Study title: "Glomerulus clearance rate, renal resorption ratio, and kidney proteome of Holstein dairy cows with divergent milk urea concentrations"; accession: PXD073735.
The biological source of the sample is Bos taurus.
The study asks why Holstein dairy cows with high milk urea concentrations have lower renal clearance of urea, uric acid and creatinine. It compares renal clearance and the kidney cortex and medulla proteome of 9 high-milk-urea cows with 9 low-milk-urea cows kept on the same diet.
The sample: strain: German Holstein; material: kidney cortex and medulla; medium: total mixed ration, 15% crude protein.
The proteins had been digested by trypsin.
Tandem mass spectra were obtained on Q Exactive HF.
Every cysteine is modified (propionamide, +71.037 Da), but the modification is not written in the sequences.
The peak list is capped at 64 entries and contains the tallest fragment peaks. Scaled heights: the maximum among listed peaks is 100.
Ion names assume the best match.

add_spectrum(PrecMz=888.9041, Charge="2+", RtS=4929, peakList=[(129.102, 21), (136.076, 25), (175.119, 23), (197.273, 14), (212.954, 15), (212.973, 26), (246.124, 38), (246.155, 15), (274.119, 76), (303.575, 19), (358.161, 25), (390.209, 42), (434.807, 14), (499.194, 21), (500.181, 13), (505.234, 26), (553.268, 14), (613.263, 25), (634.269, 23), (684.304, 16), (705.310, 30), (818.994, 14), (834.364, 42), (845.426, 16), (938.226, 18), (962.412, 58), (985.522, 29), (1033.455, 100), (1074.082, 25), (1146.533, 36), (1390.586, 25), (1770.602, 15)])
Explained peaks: y1 (175.119); a2 (246.124); y2 (246.155); b2 (274.119); internal-LDE (358.161); y4 (390.209); y5 (505.234); b5-H2O (613.263); y6 (634.269); y7 (705.310); y8 (834.364); y9 (962.412); y10 (1033.455); y11 (1146.533); y13 (1390.586)
Proposed peptide: SWLDELAQEAEDGSAR, almost certain, 99%
Molecular formula: C74H113N21O30
Bond coverage: 12 of 15
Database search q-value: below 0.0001
From protein: Metadherin (MTDH, A0A3Q1MQI0)
Species: Bos taurus